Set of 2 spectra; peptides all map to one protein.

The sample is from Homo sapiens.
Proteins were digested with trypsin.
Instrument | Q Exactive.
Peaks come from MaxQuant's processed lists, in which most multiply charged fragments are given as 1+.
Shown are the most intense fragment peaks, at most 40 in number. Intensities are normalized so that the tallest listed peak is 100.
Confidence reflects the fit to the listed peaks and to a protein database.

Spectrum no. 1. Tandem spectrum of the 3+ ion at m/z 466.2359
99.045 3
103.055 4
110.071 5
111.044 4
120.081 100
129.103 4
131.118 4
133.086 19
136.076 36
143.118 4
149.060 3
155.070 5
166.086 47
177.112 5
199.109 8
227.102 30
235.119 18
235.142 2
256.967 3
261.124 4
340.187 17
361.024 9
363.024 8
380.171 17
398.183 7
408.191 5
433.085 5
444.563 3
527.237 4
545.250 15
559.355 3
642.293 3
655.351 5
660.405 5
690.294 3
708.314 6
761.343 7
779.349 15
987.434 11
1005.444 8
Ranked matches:
  HPYFYAPELLF, probability 99%
Peak identities: 166.086 (y1), 235.119 (b2), 398.183 (b3), 545.250 (b4), 708.314 (b5), 779.349 (b6), 1005.444 (b8), 380.171 (b3-H2O), 527.237 (b4-H2O), 761.343 (b6-H2O), 987.434 (b8-H2O), 199.109 (int PE-CO), 227.102 (int PE), 261.124 (int PY), 340.187 (int PEL), 408.191 (int PYF), 642.293 (int PYFYA), 110.071 (imm. H), 120.081 (imm. F), 136.076 (imm. Y)

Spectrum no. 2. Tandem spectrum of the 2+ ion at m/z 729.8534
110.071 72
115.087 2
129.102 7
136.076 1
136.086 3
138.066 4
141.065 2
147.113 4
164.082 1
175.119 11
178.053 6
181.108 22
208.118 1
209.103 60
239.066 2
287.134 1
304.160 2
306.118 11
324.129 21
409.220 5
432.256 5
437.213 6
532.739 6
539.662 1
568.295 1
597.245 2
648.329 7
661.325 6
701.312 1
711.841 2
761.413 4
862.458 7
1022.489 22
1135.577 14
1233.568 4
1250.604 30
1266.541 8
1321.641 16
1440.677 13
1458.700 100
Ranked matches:
  HADIC[+57.0215]TLSEKER, probability 99%
Peak identities: 175.119 (y1), 304.160 (y2), 432.256 (y3), 648.329 (y5), 761.413 (y6), 862.458 (y7), 1022.489 (y8), 1135.577 (y9), 568.295 (y9^2), 1250.604 (y10), 1321.641 (y11), 661.325 (y11^2), 209.103 (b2), 324.129 (b3), 437.213 (b4), 597.245 (b5), 287.134 (y2-NH3), 1233.568 (y10-NH3), 306.118 (b3-H2O), 181.108 (a2), 409.220 (a4), 1458.700 (precursor), 110.071 (imm. H)

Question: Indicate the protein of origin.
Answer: Albumin (ALB, P02768).

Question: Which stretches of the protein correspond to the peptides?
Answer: HPYFYAPELLF (170-180), HADICTLSEKER (534-545).

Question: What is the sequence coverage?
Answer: The coverage comes to 23 of 609 residues, or 4%.